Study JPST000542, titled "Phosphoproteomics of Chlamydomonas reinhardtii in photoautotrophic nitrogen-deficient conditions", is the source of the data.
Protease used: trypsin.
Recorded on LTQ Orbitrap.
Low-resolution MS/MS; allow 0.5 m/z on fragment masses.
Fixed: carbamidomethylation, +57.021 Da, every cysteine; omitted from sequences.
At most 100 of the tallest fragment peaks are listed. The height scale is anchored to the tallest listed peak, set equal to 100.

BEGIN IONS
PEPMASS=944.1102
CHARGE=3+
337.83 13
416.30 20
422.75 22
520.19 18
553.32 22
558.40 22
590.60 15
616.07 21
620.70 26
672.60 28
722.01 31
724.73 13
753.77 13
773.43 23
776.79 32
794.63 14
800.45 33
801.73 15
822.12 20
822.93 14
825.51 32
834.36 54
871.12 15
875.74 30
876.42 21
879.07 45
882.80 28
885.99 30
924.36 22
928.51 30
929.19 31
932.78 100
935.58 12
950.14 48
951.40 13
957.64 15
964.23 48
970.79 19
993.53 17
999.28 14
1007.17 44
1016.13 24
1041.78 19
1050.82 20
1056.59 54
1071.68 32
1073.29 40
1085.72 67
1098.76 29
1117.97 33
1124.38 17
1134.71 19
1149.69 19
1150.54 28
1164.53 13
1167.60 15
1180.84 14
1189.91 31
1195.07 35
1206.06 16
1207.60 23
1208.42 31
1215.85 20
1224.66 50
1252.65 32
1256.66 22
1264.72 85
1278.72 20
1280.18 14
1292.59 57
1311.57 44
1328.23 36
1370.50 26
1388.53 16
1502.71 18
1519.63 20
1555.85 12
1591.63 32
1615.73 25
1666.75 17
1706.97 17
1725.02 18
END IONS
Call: SS[Phospho]GAYDASISAVQAMAALQQQQQLQR
Confidence in the match: tentative
Alternatives: S[Phospho]SGAYDASISAVQAMAALQQQQQLQR, doubtful; SSGAY[Phospho]DASISAVQAMAALQQQQQLQR, doubtful
Observed mass: 2829.309 Da
Matched peaks, assuming the first: 416.30 y3; 672.60 y5; 722.01 y12^2; 800.45 y6; 834.36 b9-H3PO4; 871.12 y15^2; 879.07 b18-H2O^2; 928.51 y7; 950.14 y17^2; 1016.13 b20^2; 1056.59 y8; 1085.72 y20^2; 1208.42 b23^2; 1215.85 b24-H3PO4^2 or y22-H2O^2; 1224.66 y22^2; 1264.72 b24^2; 1311.57 y11; 1388.53 b14; 1519.63 b15